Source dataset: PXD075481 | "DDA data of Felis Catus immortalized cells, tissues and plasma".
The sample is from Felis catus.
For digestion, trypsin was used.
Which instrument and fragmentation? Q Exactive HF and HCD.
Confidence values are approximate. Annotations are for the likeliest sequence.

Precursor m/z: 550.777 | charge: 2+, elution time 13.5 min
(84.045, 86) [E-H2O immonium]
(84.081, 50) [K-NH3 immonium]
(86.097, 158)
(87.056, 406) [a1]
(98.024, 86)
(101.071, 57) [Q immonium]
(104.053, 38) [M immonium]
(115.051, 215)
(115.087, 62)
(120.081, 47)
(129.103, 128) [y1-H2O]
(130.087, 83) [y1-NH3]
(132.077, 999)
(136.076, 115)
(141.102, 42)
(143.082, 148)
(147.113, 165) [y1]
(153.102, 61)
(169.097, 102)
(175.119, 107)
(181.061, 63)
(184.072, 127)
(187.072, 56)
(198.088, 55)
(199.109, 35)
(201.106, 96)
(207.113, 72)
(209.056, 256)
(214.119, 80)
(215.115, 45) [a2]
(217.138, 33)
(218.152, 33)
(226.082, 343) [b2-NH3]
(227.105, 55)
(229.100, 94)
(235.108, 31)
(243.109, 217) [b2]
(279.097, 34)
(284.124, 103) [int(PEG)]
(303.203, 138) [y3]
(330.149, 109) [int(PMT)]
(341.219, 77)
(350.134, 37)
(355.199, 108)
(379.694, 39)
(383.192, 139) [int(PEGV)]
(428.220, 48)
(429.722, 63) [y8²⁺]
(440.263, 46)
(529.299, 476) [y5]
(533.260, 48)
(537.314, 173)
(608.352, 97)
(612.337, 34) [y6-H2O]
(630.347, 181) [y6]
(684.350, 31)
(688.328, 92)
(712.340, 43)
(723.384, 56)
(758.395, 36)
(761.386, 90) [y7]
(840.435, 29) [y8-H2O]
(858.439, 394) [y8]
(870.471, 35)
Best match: NQPMTPEGVK, confident
PTMs: none
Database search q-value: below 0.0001
Protein's organism: Felis catus